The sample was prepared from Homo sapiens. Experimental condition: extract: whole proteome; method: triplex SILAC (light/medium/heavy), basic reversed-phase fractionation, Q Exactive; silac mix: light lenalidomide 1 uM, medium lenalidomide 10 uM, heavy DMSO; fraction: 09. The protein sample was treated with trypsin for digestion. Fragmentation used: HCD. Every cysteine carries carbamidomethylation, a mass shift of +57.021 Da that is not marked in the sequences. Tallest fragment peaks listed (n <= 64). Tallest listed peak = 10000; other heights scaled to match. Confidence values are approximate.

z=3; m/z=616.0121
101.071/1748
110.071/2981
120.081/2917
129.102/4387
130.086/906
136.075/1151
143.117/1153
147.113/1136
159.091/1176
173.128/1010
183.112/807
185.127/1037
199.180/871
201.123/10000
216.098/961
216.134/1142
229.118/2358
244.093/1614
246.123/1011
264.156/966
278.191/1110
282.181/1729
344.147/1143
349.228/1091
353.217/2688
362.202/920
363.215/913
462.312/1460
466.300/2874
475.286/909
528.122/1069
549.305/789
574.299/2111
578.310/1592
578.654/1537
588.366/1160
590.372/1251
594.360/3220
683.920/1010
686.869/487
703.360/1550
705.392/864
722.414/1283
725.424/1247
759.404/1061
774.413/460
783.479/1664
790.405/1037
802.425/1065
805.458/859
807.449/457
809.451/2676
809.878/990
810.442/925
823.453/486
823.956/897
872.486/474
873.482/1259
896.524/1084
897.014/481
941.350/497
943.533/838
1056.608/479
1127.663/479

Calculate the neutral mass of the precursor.
1845.014 Da; that is (m/z − 1.00728) times 3.

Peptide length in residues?
It has 16 residues.

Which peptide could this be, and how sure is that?
1. LSKDQFALAFHLISQK | 0.99

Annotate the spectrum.
101.071: imm. Q
110.071: imm. H
120.081: imm. F
129.102: y1-H2O
130.086: y1-NH3
147.113: y1
173.128: a2
183.112: b2-H2O
201.123: b2
362.202: y3
363.215: y6++
475.286: y4
549.305: y14+++
578.310: y15+++
588.366: y5
725.424: y6
759.404: y13++
790.405: b7
823.453: y14++
823.956: y14++ isotope
872.486: y7
943.533: y8
1056.608: y9
1127.663: y10